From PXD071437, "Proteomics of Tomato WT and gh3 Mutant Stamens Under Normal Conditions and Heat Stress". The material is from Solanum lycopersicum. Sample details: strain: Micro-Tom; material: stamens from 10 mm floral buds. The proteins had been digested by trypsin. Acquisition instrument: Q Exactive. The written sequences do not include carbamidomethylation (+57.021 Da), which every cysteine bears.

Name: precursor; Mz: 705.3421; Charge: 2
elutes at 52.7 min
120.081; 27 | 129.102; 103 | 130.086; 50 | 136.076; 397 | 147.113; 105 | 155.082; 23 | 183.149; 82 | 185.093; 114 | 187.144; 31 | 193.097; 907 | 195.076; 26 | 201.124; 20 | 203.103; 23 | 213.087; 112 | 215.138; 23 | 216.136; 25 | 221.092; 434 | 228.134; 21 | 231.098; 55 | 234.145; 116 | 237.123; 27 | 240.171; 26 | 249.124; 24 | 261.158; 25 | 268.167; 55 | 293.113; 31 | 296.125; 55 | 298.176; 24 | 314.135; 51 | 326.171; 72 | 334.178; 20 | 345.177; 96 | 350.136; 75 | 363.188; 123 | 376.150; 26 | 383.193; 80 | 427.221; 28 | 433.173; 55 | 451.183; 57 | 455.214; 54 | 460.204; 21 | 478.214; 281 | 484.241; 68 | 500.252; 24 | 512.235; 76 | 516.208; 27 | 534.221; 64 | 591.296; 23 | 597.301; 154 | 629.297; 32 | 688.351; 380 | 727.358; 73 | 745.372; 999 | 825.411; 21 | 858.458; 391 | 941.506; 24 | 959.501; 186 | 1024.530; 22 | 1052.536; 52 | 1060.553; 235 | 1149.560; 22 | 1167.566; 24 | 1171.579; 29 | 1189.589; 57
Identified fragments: y1 +K (147.113), y2 +S (234.145), y3 +E (363.188), y4 +D (478.214), y5 +I (591.296), y6 +P (688.351), y7 +G (745.372), y8 +L (858.458), y9 +T (959.501), y10 +T (1060.553), y11 +E (1189.589), b2 +GY (221.092), b3 +E (350.136), b4 +T (451.183), y1-H2O (129.102), y1-NH3 (130.086), y2-H2O (216.136), y3-H2O (345.177), y4-H2O (460.204), y7-H2O (727.358), y11-H2O (1171.579), b4-H2O (433.173), b5-H2O (534.221), a2 (193.097), internal-GP (155.082), internal-TT-H2O (185.093), internal-TL-CO (187.144), internal-TT (203.103), internal-ET-H2O (213.087), internal-TL (215.138), internal-ET (231.098), internal-LGP (268.167), internal-YE (293.113), internal-PID (326.171), internal-GPID (383.193), internal-PIDE (455.214), immonium Y (136.076)
Peptide call: GYETTLGPIDESK, near certain
Molecular formula: C61H96N14O24; Monoisotopic mass: 1408.6722 Da; Mass error: -1.8 ppm; Matched intensity: 85%; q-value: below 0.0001; Protein: Subtilisin-like protease SBT1.7 (A0A3Q7FB69); Taxon: Solanum lycopersicum